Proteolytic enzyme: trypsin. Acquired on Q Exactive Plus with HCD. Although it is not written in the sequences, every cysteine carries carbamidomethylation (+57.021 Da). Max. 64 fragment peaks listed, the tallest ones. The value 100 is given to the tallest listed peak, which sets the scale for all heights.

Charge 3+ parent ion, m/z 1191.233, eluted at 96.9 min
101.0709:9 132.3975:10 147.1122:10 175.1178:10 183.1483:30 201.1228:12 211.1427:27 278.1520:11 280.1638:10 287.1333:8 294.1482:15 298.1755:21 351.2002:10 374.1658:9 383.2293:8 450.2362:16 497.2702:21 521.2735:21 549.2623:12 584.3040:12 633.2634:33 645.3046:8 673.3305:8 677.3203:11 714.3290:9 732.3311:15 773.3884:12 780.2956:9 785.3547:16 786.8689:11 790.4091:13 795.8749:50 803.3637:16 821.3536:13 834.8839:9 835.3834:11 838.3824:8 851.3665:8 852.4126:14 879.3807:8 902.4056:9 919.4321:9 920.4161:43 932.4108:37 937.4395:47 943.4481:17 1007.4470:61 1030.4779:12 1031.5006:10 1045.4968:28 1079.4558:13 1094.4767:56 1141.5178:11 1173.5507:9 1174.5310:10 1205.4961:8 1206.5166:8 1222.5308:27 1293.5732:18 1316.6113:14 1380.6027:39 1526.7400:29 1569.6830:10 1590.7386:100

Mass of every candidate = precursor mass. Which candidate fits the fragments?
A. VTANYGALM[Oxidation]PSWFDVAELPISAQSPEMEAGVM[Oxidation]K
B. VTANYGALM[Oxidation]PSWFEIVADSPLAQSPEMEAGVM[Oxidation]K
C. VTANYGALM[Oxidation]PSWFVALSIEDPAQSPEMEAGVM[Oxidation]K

A = VTANYGALM[Oxidation]PSWFDVAELPISAQSPEMEAGVM[Oxidation]K. b and y ions that find a matching peak: 18 for A, 15 for B and 13 for C.

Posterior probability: 99%
Peaks accounted for: 147.1122 y1, 294.1482 y2, 450.2362 y4, 521.2735 y5, 1007.4470 y9, 1094.4767 y10, 1222.5308 y11, 1293.5732 y12, 1380.6027 y13, 1590.7386 y15, 795.8749 y15(2+), 852.4126 y16(2+), 201.1228 b2, 549.2623 b5, 677.3203 b7, 790.4091 b8, 937.4395 b9, 1569.6830 b14, 1030.4779 y10-64, 1205.4961 y11-17, 1316.6113 y13-64, 1526.7400 y15-64, 786.8689 y15-18(2+), 943.4481 y18-18(2+), 773.3884 b8-17, 919.4321 b9-18, 920.4161 b9-17, 183.1483 int LP-28, 211.1427 int LP, 280.1638 int PIS-18, 287.1333 int TAN, 298.1755 int PIS, 374.1658 int SAQS, 497.2702 int PISAQ, 584.3040 int PISAQS, 633.2634 int PSWFD, 732.3311 int PSWFDV, 101.0709 imm(Q)